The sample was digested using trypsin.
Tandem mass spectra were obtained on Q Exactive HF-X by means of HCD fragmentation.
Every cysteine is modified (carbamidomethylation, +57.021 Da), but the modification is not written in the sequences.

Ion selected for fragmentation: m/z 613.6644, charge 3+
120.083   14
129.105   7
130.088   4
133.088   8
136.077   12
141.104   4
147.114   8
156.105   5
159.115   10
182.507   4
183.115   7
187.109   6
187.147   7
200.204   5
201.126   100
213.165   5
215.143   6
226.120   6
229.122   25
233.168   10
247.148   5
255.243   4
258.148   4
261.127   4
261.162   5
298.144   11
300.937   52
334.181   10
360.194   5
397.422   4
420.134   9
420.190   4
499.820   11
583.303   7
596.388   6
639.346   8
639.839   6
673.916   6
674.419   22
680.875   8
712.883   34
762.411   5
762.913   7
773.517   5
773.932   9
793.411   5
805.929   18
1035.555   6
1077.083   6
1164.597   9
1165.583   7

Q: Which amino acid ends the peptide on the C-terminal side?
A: Lysine, i.e. K.

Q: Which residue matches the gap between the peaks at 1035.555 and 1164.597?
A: The difference is 129.042, which corresponds to glutamate (E), residue mass 129.043.

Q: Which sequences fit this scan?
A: DLSVFIEELKEIM(+15.99)EK
Confidence in the match: secure

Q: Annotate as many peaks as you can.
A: F immonium = 120.083, y1-H2O+ = 129.105, y1-NH3+ = 130.088, y1+ = 147.114, int(SV-CO) = 159.115, int(SV) = 187.109, a2+ = 201.126, b2+ = 229.122, int(FI-CO) = 233.168, int(VF) = 247.148, y2-H2O+ = 258.148, int(FI) = 261.162, b3-H2O+ = 298.144, int(SVF) = 334.181, y10++ = 639.346, y11++ = 712.883, y12++ = 762.411, y12++ isotope = 762.913, y13-CH4SO++ = 773.932, y6+ = 793.411, y13++ = 805.929, y8+ = 1035.555, y9+ = 1164.597

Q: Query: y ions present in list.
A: y1, y6, y8, y9, y10, y11, y12 and y13.